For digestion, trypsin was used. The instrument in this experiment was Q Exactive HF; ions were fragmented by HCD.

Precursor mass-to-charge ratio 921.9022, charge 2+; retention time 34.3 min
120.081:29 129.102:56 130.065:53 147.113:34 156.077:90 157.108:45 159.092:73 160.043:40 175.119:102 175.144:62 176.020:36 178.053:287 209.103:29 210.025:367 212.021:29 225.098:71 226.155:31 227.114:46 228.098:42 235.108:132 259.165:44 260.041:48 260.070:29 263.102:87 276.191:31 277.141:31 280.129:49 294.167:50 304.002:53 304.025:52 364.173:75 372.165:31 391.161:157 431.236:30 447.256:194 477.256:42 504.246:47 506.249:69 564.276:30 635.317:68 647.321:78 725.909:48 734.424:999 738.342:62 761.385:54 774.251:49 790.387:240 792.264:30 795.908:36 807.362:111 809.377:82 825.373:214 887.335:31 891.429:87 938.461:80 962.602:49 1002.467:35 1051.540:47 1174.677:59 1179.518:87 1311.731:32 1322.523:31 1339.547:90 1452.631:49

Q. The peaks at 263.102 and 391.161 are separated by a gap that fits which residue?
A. A residue mass of 128.059, that of glutamine (Q), matches the observed gap of 128.059.

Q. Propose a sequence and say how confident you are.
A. DFQLC(cam)C(cam)QTPTDLHAH (0.99)

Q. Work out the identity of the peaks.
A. 790.387: y7 | 391.161: b3 | 235.108: a2 | 156.077: y1 | 1339.547: y11 | 263.102: b2 | 891.429: y8 | 1179.518: y10 | 364.173: y3 | 635.317: PTDLHA internal | 1452.631: y12 | 504.246: b4 | 227.114: y2 | 477.256: y4 | 1002.467: y9-17 | 1322.523: y11-17 | 564.276: PTDLH internal | 120.081: Imm-F | 209.103: y2-18

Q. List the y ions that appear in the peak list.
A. y1, y2, y3, y4, y7, y8, y10, y11 and y12.

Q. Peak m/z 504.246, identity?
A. mz=504.246; ion=b4; description=the first 4 residues (DFQL), charge 1+